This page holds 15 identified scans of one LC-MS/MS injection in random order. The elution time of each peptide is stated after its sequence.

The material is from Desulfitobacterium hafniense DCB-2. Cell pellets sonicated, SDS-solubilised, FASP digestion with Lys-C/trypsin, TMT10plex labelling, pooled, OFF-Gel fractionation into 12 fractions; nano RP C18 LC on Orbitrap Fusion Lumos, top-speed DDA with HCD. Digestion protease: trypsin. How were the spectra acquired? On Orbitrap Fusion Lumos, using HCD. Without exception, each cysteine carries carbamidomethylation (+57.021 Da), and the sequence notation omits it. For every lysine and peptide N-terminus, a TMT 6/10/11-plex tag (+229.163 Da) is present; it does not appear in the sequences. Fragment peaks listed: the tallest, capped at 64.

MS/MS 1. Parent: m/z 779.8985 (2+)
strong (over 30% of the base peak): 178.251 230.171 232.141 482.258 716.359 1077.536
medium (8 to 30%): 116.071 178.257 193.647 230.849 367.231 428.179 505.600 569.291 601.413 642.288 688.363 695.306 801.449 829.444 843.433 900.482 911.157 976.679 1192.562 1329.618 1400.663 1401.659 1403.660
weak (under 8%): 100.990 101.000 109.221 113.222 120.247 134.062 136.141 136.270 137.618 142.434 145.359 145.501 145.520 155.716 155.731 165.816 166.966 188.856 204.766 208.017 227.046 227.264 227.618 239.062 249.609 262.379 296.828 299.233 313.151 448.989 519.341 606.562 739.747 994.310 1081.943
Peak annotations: y2 232.141; y8 843.433; y10 1077.536; y11 1192.562; b1 367.231; b2 482.258; b3 569.291; b4 716.359; b5 829.444; b6 900.482; y6-NH3 642.288; a4 688.363; a5 801.449; int(PTN) 313.151; int(PTND) 428.179; whole tag 230.171
Proposed sequence: HDSFIAPTNDGR
Probability correct: 99%
tR = 59.6 min

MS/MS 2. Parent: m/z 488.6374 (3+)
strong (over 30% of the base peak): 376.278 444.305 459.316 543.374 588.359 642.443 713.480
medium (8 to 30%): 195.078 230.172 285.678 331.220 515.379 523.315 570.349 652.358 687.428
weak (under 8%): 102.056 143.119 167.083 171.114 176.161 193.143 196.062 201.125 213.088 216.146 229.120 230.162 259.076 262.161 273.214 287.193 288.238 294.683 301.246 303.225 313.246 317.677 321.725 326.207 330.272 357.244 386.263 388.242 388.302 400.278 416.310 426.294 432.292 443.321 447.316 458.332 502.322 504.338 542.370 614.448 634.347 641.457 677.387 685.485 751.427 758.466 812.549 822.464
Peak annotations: y1 376.278; y2 523.315; y2++ 262.161; y3 652.358; y4 751.427; y5 822.464; b1 331.220; b2 444.305; b3 543.374; b4 642.443; b5 713.480; b6 812.549; y2-CH4SO 459.316; y2-CH4SO++ 230.162; y3-CH4SO 588.359; y3-H2O 634.347; y3-H2O++ 317.677; y4-CH4SO 687.428; y5-CH4SO 758.466; b2-H2O 426.294; a1 303.225; a2 416.310; a3 515.379; a4 614.448; a5 685.485; int(VA-CO) 143.119; int(VA) 171.114; int(VE-CO) 201.125; int(VE) 229.120; Imm-E 102.056; whole tag 230.172
Proposed sequence: TIVVAVEM[Oxidation]K
Probability correct: 99%
tR = 85.4 min

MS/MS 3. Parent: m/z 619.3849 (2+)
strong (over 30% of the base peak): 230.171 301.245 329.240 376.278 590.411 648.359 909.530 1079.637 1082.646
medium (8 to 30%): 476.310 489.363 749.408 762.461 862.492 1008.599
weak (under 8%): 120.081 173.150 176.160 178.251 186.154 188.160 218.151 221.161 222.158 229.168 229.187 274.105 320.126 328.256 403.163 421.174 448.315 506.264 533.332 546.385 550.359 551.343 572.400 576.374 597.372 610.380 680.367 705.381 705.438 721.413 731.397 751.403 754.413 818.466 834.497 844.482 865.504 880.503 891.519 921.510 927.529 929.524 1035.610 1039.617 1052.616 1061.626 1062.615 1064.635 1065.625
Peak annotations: y1 376.278; y2 489.363; y3 590.411; y4 705.438; y5 762.461; y6 909.530; b1 329.240; b2 476.310; b3 533.332; b4 648.359; b5 749.408; b6 862.492; y3-H2O 572.400; y6-H2O 891.519; b5-H2O 731.397; b6-H2O 844.482; a1 301.245; a2 448.315; a5 721.413; a6 834.497; prec-H2O++ 610.380; int(GDT) 274.105; int(FGD) 320.126; int(FGDT) 421.174; Imm-F 120.081; whole tag 230.171
Proposed sequence: VFGDTLK
Probability correct: 99%
tR = 86.6 min

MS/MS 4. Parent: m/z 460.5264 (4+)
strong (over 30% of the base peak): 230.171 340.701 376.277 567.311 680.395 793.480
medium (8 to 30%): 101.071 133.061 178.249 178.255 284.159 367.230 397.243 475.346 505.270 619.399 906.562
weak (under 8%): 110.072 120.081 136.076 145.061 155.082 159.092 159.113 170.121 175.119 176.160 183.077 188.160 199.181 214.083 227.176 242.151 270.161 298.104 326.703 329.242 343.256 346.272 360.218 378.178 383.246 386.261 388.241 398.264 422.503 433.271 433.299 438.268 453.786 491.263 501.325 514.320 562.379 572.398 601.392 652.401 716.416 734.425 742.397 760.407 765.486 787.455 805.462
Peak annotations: y1 376.277; y2 475.346; y3 562.379; y4 619.399; y5 734.425; y6 805.462; b1 367.230; b2 438.268; b3 567.311; b3++ 284.159; b4 680.395; b4++ 340.701; b5 793.480; b5++ 397.243; b6 906.562; b6++ 453.786; y4-H2O 601.392; y5-H2O 716.416; y6-H2O 787.455; b5-H2O++ 388.241; a4 652.401; a5 765.486; int(GS) 145.061; int(LL-CO) 199.181; int(LL) 227.176; int(LQ) 242.151; Imm-Q 101.071; Imm-H 110.072; whole tag 230.171
Proposed sequence: HAELLLQADGSVK
Probability correct: 99%
tR = 80.1 min

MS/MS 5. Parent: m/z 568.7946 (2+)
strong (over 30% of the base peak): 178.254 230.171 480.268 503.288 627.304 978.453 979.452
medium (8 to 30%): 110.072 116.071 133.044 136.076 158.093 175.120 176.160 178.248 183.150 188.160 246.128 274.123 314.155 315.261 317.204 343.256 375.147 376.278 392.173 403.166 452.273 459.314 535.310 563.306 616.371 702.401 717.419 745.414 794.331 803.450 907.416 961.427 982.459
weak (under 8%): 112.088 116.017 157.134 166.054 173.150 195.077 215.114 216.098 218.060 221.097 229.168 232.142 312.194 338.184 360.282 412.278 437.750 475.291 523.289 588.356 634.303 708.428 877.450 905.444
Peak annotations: y1 175.120; y2 232.142; y3 392.173; y5 634.303; y6 794.331; b1 343.256; b2 503.288; b3 616.371; b4 745.414; b5 905.444; y1-NH3 158.093; y2-NH3 215.114; y3-NH3 375.147; a1 315.261; a2 475.291; a4 717.419; a5 877.450; int(CLE) 403.166; Imm-R-NH3 112.088; Imm-C(cam) 133.044; whole tag 230.171
Proposed sequence: ICLECGR
Probability correct: 99%
tR = 69.3 min

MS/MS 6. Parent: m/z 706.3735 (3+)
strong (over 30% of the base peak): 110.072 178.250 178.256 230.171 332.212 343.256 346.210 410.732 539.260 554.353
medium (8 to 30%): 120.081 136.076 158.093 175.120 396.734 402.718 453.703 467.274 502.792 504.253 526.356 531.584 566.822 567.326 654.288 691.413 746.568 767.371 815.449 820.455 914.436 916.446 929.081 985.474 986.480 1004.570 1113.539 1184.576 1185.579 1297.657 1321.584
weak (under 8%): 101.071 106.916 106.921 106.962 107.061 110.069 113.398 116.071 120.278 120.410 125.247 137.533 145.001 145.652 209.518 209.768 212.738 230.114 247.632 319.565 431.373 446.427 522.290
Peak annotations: y1 175.120; y5 539.260; y6 654.288; y7 767.371; y8 914.436; y9 985.474; y10 1113.539; y11 1184.576; y12 1297.657; b1 343.256; b3 554.353; b4 691.413; b4++ 346.210; b5 820.455; b5++ 410.732; b6++ 467.274; b7 1004.570; b7++ 502.792; b8++ 566.822; y1-NH3 158.093; a3 526.356; Imm-Q 101.071; Imm-H 110.072; Imm-F 120.081; Imm-Y 136.076; whole tag 230.171; b8++ M+1 567.326; y11 M+1 1185.579
Proposed sequence: LPNHELAQAFLDGSYGR
Probability correct: 99%
tR = 95.8 min

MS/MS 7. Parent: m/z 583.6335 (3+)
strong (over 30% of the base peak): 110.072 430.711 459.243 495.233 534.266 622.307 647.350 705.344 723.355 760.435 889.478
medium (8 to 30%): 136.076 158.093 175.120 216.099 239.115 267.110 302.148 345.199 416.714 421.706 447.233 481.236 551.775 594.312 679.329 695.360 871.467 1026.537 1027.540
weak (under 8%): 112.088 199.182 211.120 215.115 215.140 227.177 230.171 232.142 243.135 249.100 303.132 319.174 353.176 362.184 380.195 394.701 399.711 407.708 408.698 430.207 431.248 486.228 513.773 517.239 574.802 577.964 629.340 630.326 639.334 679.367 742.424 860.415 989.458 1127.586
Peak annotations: y1 175.120; y2 232.142; y3 319.174; y4 447.233; y5 534.266; y6 647.350; y7 760.435; y8 889.478; y9 1026.537; y9++ 513.773; y10 1127.586; b1 345.199; b2 459.243; b3 622.307; b4 723.355; b5 860.415; b5++ 430.711; b6 989.458; b6++ 495.233; b7++ 551.775; y1-NH3 158.093; y2-NH3 215.115; y3-NH3 302.148; y4-NH3 430.207; y5-NH3 517.239; y6-H2O 629.340; y6-NH3 630.326; y7-H2O 742.424; y8-H2O 871.467; b4-H2O 705.344; b5-H2O++ 421.706; b6-H2O++ 486.228; a2 431.248; a3 594.312; a4 695.360; prec-NH3+++ 577.964; int(LI-CO) 199.182; int(TH-CO) 211.120; int(EL-CO) 215.140; int(SQ) 216.099; int(LI) 227.177; int(TH) 239.115; int(EL) 243.135; int(HE-H2O) 249.100; int(HE) 267.110; int(SQS) 303.132; int(HEL-H2O) 362.184; int(HEL) 380.195; Imm-H 110.072; Imm-R-NH3 112.088; Imm-Y 136.076; whole tag 230.171; y9 M+1 1027.540
Proposed sequence: DNYTHELISQSGR
Probability correct: 99%
tR = 65.1 min

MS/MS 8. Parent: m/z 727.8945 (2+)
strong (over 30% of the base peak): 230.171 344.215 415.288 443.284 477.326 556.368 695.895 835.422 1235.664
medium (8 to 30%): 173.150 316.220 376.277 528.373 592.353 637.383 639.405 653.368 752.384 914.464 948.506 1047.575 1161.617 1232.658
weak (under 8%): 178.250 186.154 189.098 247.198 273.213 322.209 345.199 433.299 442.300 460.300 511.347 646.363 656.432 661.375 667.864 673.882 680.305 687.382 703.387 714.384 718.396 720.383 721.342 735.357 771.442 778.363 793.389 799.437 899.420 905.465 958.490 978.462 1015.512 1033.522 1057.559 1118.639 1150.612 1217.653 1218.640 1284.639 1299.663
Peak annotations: y1 376.277; y2 477.326; y3 592.353; y4 752.384; y5 899.420; b1 344.215; b2 443.284; b3 556.368; b6 978.462; y2-NH3 460.300; y4-NH3 735.357; y5-CH4SO 835.422; y6-CH4SO 948.506; y7-CH4SO 1047.575; b4-CH4SO 639.405; b5-CH4SO 799.437; b6-CH4SO 914.464; b7-CH4SO 1015.512; a1 316.220; a2 415.288; a3 528.373; prec-CH4SO++ 695.895; whole tag 230.171
Proposed sequence: NVIM[Oxidation]CDTK
Probability correct: 99%
tR = 64.5 min

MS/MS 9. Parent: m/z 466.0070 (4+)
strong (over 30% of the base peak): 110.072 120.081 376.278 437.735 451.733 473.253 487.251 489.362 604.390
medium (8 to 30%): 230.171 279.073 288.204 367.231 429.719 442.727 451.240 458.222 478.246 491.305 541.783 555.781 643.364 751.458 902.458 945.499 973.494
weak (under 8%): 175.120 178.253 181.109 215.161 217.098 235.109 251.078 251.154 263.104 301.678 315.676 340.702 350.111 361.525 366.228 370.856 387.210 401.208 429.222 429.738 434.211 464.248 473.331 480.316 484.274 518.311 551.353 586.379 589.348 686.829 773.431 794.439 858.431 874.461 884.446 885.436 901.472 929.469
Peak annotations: y1 376.278; y2 489.362; y3 604.390; y4 751.458; b2++ 251.154; b3++ 315.676; b5++ 401.208; b6 902.458; b6++ 451.733; b7 973.494; b7++ 487.251; b8++ 555.781; b8+++ 370.856; b10++ 686.829; b10+++ 458.222; y3-H2O 586.379; y4-H2O++ 367.231; b2-NH3 484.274; b6-H2O 884.446; b6-NH3 885.436; b6-H2O++ 442.727; b7-H2O++ 478.246; a6 874.461; a7 945.499; int(FD-CO) 235.109; int(FD) 263.104; Imm-H 110.072; Imm-F 120.081; whole tag 230.171
Proposed sequence: RDENGTAHFDLK
Probability correct: 99%
tR = 63.6 min

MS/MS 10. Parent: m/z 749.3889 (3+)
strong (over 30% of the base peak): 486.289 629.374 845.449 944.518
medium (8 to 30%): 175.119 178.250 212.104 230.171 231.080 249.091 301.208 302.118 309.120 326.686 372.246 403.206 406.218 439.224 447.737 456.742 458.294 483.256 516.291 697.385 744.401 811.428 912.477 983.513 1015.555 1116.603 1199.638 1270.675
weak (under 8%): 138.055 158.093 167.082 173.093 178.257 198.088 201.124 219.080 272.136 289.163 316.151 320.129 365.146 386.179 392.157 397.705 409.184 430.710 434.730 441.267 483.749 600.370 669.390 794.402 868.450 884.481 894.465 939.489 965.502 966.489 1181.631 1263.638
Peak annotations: y1 175.119; y2 289.163; y3 403.206; y4 516.291; y5 629.374; y6 744.401; y7 845.449; y8 944.518; y9 1015.555; y10 1116.603; y11 1263.638; b1 301.208; b2 372.246; b3 486.289; b5 697.385; b6 811.428; b7 912.477; b8 983.513; y1-NH3 158.093; y2-NH3 272.136; y3-NH3 386.179; y11-CH4SO 1199.638; y12-CH4SO 1270.675; b6-NH3 794.402; b7-H2O 894.465; b8-H2O 965.502; b8-NH3 966.489; a3 458.294; a5 669.390; a7 884.481; int(TA) 173.093; int(VT) 201.124; int(NP) 212.104; int(AM[Oxidation]) 219.080; int(M[Oxidation]T-H2O) 231.080; int(M[Oxidation]T) 249.091; int(TAM[Oxidation]-H2O) 302.118; int(VTD) 316.151; int(TAM[Oxidation]) 320.129; whole tag 230.171
Proposed sequence: AANPNNTAM[Oxidation]TAVTDILNNR
Probability correct: 99%
tR = 90.7 min

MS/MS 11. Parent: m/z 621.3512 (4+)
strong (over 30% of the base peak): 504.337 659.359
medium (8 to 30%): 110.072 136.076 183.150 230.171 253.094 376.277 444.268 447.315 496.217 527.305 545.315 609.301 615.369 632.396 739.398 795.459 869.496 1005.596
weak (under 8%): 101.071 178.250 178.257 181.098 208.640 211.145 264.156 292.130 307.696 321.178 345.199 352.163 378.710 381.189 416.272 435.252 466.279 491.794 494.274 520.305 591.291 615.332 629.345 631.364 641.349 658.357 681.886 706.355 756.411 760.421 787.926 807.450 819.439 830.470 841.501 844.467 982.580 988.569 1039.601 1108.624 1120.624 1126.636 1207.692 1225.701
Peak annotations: y1 376.277; y2 447.315; y3 504.337; y4 632.396; y5 795.459; y7 1005.596; y8 1120.624; y9++ 629.345; y13++ 807.450; b1 345.199; b2 444.268; b3 545.315; b4 659.359; b5 756.411; b6 869.496; b7 982.580; b8 1039.601; b9 1126.636; b10 1225.701; b11++ 681.886; b12++ 739.398; b13++ 787.926; b14++ 844.467; y4-NH3 615.369; y7-NH3 988.569; b3-H2O 527.305; b4-H2O 641.349; b9-H2O 1108.624; b10-H2O 1207.692; a2 416.272; a4 631.364; a6 841.501; int(PL-CO) 183.150; int(PL) 211.145; int(HD) 253.094; int(YQ) 292.130; int(VHD) 352.163; int(GSVH) 381.189; Imm-Q 101.071; Imm-H 110.072; Imm-Y 136.076; whole tag 230.171
Proposed sequence: DVTNPLLGSVHDPIYQGAK
Probability correct: 99%
tR = 93.9 min

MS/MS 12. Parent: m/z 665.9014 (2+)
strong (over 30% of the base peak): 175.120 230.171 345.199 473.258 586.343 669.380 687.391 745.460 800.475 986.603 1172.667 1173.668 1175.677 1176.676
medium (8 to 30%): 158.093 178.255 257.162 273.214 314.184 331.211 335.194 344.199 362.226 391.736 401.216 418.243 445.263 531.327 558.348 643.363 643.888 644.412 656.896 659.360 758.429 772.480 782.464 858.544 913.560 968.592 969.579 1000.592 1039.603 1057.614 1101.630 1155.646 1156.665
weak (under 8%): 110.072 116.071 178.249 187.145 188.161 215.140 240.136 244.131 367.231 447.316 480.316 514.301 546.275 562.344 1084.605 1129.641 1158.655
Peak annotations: y1 175.120; y3 331.211; y4 418.243; y5 531.327; y6 644.412; y7 745.460; y8 858.544; y9 986.603; b1 345.199; b2 473.258; b3 586.343; b4 687.391; b5 800.475; b6 913.560; b7 1000.592; b8 1057.614; y1-NH3 158.093; y2-NH3 257.162; y3-NH3 314.184; y4-NH3 401.216; y5-NH3 514.301; y9-H2O 968.592; y9-NH3 969.579; b4-H2O 669.380; b5-H2O 782.464; b8-H2O 1039.603; a2 445.263; a3 558.348; a5 772.480; prec-H2O++ 656.896; int(IT-CO) 187.145; int(IT) 215.140; int(SGV) 244.131; whole tag 230.171
Proposed sequence: DQITILSGVR
Probability correct: 99%
tR = 88.1 min

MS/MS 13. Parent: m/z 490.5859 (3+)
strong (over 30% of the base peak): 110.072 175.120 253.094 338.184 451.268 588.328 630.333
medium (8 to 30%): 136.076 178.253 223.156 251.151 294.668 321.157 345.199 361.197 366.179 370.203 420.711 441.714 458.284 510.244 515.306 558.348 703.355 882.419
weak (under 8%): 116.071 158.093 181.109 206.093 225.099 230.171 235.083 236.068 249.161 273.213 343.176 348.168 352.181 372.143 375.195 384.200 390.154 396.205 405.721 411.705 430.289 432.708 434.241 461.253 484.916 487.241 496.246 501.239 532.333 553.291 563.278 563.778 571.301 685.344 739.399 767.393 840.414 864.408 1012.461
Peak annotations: y1 175.120; y2 338.184; y3 451.268; y4 588.328; y4++ 294.668; y5 703.355; y5++ 352.181; y6 840.414; y6++ 420.711; y8 1012.461; y9++ 563.278; b1 345.199; b2 458.284; b3 515.306; b4 630.333; b5 767.393; b5++ 384.200; b6 882.419; b6++ 441.714; b7++ 510.244; y1-NH3 158.093; y2-NH3 321.157; y3-NH3 434.241; y4-NH3 571.301; y5-H2O 685.344; y5-H2O++ 343.176; y6-H2O++ 411.705; b5-H2O++ 375.195; b6-H2O 864.408; b6-H2O++ 432.708; b7-H2O++ 501.239; a2 430.289; a5 739.399; int(HI-CO) 223.156; int(DH-CO) 225.099; int(HI) 251.151; int(DH) 253.094; int(DHI) 366.179; int(HDH) 390.154; Imm-H 110.072; Imm-Y 136.076; whole tag 230.171; y9++ M+1 563.778
Proposed sequence: DIGDHDHIYR
Probability correct: 99%
tR = 53.5 min

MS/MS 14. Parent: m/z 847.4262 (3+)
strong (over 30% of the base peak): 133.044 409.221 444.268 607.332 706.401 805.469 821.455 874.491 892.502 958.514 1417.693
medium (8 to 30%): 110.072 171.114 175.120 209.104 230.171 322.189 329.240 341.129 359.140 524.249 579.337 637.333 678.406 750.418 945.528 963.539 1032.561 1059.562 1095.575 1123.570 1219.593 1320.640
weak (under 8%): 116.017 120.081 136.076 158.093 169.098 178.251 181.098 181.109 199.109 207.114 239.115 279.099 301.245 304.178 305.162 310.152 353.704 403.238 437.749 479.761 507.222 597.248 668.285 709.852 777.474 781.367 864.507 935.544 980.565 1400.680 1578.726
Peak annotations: y1 175.120; y2 322.189; y3 409.221; y4 524.249; y5 637.333; y6 750.418; y7 821.455; y8 958.514; y8++ 479.761; y9 1059.562; y10 1219.593; y11 1320.640; y12 1417.693; b1 329.240; b2 444.268; b3 607.332; b4 706.401; b5 805.469; b6 892.502; b7 963.539; b8 1123.570; y1-NH3 158.093; y2-H2O 304.178; y2-NH3 305.162; y4-NH3 507.222; y12-NH3 1400.680; b6-H2O 874.491; b7-H2O 945.528; a1 301.245; a3 579.337; a4 678.406; a5 777.474; a6 864.507; a7 935.544; a8 1095.575; int(PT-CO) 171.114; int(PT-H2O) 181.098; int(HA-CO) 181.109; int(PT) 199.109; int(HA) 209.104; int(TH) 239.115; int(DY) 279.099; int(THA) 310.152; int(CPT-H2O) 341.129; int(CPT) 359.140; int(PTCTH) 597.248; int(PTCTHA) 668.285; Imm-H 110.072; Imm-F 120.081; Imm-C(cam) 133.044; Imm-Y 136.076; whole tag 230.171
Proposed sequence: VDYVVSACPTCTHALIDSFR
Probability correct: 99%
tR = 97.3 min

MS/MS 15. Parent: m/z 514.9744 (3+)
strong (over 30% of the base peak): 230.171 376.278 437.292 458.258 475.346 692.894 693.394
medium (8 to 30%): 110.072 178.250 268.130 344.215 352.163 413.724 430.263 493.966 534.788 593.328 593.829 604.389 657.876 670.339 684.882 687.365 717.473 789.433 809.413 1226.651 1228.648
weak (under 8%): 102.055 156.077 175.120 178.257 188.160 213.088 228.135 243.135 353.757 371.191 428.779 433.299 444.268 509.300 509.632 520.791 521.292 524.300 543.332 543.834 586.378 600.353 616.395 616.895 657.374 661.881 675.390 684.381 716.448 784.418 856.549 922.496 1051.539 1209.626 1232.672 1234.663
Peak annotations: y1 376.278; y2 475.346; y3 604.389; y4 717.473; y5++ 437.292; y7++ 543.332; y8++ 600.353; b1 344.215; b2 458.258; b4 670.339; b5++ 413.724; b7++ 534.788; y3-H2O 586.378; y5-NH3 856.549; y5-NH3++ 428.779; b5-NH3 809.413; b6-NH3 922.496; b7-NH3 1051.539; a2 430.263; prec-NH3+++ 509.300; Imm-E 102.055; whole tag 230.171; y7++ M+1 543.834
Proposed sequence: NNPDRLEVK
Probability correct: 99%
tR = 60.4 min